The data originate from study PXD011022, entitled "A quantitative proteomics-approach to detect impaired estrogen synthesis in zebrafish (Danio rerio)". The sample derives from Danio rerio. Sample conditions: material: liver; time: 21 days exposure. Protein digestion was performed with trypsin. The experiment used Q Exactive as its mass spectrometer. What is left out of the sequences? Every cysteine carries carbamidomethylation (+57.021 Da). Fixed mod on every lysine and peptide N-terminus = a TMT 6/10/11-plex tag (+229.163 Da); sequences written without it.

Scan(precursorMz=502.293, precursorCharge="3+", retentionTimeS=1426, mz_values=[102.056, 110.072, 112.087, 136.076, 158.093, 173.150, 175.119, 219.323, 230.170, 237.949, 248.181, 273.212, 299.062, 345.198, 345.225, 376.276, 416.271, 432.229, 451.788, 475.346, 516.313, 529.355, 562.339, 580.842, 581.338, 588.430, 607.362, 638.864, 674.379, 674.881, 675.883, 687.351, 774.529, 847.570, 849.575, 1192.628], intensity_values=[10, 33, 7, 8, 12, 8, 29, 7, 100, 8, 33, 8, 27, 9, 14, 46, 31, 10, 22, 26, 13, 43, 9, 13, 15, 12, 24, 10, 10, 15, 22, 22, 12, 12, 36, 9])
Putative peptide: DSLKEELGR
Confidence in the match: 99%
Molecular formula: C59[13C]8H115N15[15N]2O21
Intensity explained: 31%
Bonds covered: 6 of 8
From protein: Uncharacterized protein si:ch211-14a17.10 isoform X1 (si:ch211-14a17.10, A0AC58HQF3)
Location: 1002-1010
Protein's organism: Danio rerio
Observed mass: 1503.857 Da
Stretches of unproven order: L3-K4, L7-G8
Peak labels: 175.119: y1+, 345.225: y3+, 345.198: b1+, 432.229: b2+, 451.788: b4++, 516.313: b5++, 158.093: y1-NH3+, 102.056: imm. E, 112.087: imm. R-NH3, 230.170: whole tag